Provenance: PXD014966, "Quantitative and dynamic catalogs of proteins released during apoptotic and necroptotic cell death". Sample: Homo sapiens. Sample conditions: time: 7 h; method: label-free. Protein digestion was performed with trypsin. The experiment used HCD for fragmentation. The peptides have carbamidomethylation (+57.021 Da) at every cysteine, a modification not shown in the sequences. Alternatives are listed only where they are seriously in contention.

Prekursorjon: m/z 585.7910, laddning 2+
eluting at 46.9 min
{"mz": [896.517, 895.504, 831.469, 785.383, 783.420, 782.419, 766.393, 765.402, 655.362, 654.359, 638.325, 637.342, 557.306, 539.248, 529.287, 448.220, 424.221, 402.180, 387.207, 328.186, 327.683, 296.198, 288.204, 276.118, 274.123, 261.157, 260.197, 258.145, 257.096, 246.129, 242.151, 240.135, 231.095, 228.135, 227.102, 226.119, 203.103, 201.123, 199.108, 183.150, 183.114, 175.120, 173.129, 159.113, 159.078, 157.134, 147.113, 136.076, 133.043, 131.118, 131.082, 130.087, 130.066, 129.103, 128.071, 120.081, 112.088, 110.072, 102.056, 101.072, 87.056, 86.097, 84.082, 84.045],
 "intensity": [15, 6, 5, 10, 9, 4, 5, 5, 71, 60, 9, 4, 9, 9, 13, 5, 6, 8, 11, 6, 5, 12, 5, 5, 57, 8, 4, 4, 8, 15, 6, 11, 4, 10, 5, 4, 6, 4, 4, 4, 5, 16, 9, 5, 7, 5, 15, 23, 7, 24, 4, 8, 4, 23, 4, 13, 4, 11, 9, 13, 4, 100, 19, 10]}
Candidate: ASVQFVDYNK 0.99
PTMs: none | Molecular formula: C53H79N13O17 | Intensity explained: 24% | Cleavages seen: 7 of 9 | Taxon: Homo sapiens | Precursor neutral mass: 1169.567 Da
Peak assignments: imm. Q-NH3 (84.045), imm. K-NH3 (84.082), imm. N (87.056), imm. Q (101.072), imm. F (120.081), y1-H2O+ (129.103), y1-NH3+ (130.087), a2+ (131.082), imm. Y (136.076), y1+ (147.113), b2+ (159.078), b3-H2O+ (240.135), b3+ (258.145), y2+ (261.157), y3+ (424.221), y7-H2O++ (448.220), y4+ (539.248), y6+ (785.383)
Likely interfering peptide: ICLQPPPTSR/2 at m/z 584.81, with y1+ (175.120), b2+ (274.123), b3+ (387.207), y5+ (557.306), y6+ (654.359), y7+ (782.419), y8+ (895.504)